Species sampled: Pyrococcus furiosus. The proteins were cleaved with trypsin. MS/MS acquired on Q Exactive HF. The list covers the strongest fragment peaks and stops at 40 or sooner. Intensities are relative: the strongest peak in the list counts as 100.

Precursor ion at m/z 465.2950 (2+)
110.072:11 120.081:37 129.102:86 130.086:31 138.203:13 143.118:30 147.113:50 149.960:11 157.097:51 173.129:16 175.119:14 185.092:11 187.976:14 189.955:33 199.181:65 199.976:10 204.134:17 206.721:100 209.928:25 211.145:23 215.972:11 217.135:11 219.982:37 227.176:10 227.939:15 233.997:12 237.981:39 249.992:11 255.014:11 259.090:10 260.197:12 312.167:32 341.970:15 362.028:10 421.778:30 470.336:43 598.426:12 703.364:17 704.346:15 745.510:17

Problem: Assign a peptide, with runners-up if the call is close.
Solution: SPFKPLIK
How sure: 99%
Other candidates: n/a

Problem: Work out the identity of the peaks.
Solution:
129.102,y1-H2O+
157.097,a2+
147.113,y1+
470.336,y4+
120.081,imm(F)
130.086,y1-NH3+
421.778,y7++
260.197,y2+
598.426,y5+
185.092,b2+

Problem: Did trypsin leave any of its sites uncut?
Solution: It has none.

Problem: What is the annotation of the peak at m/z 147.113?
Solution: The peak at m/z 147.113 belongs to y1+, i.e. the last residue (K), charge 1+.

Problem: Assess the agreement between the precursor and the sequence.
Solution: Calculation gives m/z 465.2946, hence an error of +0.9 ppm.